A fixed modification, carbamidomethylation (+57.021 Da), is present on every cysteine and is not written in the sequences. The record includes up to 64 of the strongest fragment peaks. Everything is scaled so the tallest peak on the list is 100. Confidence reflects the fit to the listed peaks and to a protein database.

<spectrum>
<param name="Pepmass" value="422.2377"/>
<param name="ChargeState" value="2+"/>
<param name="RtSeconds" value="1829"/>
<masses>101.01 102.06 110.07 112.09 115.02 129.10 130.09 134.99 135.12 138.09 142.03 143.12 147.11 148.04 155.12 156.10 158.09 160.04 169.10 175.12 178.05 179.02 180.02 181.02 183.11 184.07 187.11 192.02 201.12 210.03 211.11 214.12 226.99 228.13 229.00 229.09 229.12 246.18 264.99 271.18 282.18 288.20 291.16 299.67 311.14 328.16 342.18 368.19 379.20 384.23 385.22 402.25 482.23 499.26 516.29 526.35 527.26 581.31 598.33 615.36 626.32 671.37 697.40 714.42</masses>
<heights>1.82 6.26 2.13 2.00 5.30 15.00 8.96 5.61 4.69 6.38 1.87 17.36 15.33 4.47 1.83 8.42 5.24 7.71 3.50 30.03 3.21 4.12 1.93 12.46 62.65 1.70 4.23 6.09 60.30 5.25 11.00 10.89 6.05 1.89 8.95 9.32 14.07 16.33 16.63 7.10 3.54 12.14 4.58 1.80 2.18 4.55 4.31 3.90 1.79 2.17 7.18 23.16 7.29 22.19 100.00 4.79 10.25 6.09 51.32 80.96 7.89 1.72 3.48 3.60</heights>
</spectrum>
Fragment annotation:
175.12  y1
288.20  y2
402.25  y3
516.29  y4
615.36  y5
229.12  b2
158.09  y1-NH3
271.18  y2-NH3
384.23  y3-H2O
385.22  y3-NH3
499.26  y4-NH3
598.33  y5-NH3
299.67  y5-NH3^2
697.40  y6-NH3
211.11  b2-H2O
102.06  a1
201.12  a2
214.12  int(VN)
228.13  int(NI)
229.09  int(NN)
328.16  int(VNN)
342.18  int(NNI)
112.09  Imm-R-NH3
First choice: EVVNNIR - 0.80; DLVNNLR - 0.20

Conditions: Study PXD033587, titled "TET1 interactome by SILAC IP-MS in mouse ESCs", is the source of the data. The biological material was derived from Mus musculus. Sample conditions: material: embryonic stem cells; silac mix: Tet1 FLAG IP (light) vs empty vector IP (heavy). Protein digestion was performed with trypsin. Run on LTQ Orbitrap Velos, fragmented with HCD.